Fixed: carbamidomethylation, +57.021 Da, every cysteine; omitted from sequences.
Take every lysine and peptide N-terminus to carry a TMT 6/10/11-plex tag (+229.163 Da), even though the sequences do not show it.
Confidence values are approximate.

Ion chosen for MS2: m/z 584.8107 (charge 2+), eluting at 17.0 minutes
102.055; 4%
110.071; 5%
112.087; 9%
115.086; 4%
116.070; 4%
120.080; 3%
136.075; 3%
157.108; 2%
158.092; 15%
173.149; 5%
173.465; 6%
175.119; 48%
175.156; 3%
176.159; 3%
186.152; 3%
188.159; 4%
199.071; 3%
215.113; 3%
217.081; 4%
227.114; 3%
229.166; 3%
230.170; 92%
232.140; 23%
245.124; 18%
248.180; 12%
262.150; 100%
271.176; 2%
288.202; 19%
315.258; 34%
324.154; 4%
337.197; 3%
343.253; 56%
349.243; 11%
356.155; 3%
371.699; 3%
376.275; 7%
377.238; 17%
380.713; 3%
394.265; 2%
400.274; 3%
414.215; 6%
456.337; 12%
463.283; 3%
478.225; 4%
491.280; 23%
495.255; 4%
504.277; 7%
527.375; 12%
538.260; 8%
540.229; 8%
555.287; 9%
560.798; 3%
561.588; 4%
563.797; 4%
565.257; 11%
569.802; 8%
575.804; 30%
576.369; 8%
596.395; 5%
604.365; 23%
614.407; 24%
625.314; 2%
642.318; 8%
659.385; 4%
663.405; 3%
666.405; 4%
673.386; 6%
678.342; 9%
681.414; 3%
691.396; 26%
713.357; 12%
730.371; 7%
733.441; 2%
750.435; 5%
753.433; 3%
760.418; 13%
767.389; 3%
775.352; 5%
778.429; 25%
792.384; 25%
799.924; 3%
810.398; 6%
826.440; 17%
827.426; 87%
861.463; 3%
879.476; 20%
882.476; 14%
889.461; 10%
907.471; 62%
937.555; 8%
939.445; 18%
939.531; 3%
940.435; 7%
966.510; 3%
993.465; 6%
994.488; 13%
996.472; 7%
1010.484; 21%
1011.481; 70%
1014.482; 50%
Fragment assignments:
m/z 102.06: Imm-E
m/z 112.09: Imm-R-NH3
m/z 120.08: Imm-F
m/z 157.11: y1-H2O
m/z 158.09: y1-NH3
m/z 175.12: y1
m/z 230.17: intact tag
m/z 245.12: y2-NH3
m/z 262.15: y2
m/z 349.24: a1
m/z 377.24: b1
m/z 463.28: a2
m/z 478.23: y4
m/z 491.28: b2
m/z 565.26: y5
m/z 575.80: precursor-H2O++
m/z 576.37: a3
m/z 604.37: b3
m/z 663.41: a4
m/z 673.39: b4-H2O
m/z 678.34: y6
m/z 691.40: b4
m/z 750.44: a5
m/z 760.42: b5-H2O
m/z 775.35: y7-NH3
m/z 778.43: b5
m/z 792.38: y7
m/z 879.48: a6
m/z 889.46: b6-H2O
m/z 907.47: b6
Assignment: FNLSSESR (prob. 0.99)
Mods: only the fixed ones
Molecular formula: C47[13C]4H82N13[15N]O17
Calculated monoisotopic mass: 1167.6087 Da
Precursor error: -1.6 ppm
Matched intensity: 46%
Protein's organism: Chaetomium thermophilum
Measured neutral mass: 1167.607 Da
Apparently also in the isolation window: IPPESEIR (2+, m/z 585.34): y2 288.20, y4 504.28, b4 666.41, y6 730.37, b5 753.43, y7 827.43, b6 882.48

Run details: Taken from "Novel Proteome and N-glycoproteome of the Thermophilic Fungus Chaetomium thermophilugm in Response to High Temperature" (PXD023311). The sample was taken from Thermochaetoides thermophila. The peptides result from digestion with trypsin. Tandem mass spectra were obtained on Q Exactive Plus by means of HCD fragmentation.